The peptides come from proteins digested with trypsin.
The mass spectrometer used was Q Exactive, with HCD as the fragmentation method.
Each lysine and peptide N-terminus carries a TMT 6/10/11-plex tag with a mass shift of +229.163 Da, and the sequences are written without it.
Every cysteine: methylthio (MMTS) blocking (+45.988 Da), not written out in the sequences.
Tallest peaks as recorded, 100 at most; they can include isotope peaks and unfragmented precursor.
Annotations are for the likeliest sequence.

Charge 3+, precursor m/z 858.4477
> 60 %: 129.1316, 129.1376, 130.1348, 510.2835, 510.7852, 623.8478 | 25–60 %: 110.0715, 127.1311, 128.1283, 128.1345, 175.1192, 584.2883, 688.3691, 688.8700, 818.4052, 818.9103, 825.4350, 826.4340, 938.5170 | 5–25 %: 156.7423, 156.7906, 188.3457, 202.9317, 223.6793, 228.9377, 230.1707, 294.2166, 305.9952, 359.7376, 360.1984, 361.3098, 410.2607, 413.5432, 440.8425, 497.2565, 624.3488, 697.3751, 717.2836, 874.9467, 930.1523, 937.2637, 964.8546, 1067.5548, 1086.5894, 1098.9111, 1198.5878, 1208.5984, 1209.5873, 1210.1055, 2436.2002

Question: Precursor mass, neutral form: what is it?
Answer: A neutral mass of 2572.321 Da follows from (m/z − 1.00728) × 3.

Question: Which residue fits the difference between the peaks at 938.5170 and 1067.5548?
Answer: The gap amounts to 129.0378; the matching residue is glutamate (E) at residue mass 129.0426.

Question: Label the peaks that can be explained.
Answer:
175.1192: y1
360.1984: y3
497.2565: y4
584.2883: y5
697.3751: y6
825.4350: y7
938.5170: y8
1067.5548: y9
1198.5878: y10
294.2166: b1++
359.7376: b2++
510.2835: b5++
623.8478: b7++
688.3691: b8++
818.4052: b10++
874.9467: b11++
110.0715: immonium H
230.1707: whole tag
127.1311: reporter ion
128.1283: reporter ion
128.1345: reporter ion
129.1316: reporter ion
129.1376: reporter ion
130.1348: reporter ion
510.7852: b5++ isotope
624.3488: b7++ isotope
688.8700: b8++ isotope
818.9103: b10++ isotope
826.4340: y7 isotope

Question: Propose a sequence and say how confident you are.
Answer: KMEGDLNEMEIQLSHANR
Posterior probability: 99%

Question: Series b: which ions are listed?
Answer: b1, b2, b5, b7, b8, b10 and b11.

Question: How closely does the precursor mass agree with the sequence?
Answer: The computed m/z is 858.4454; the error is therefore +2.7 ppm.

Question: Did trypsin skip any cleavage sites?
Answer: missed=1; after K1.

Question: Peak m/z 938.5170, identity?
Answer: Peak m/z 938.5170 -> y8: the last 8 residues (IQLSHANR), charge 1+.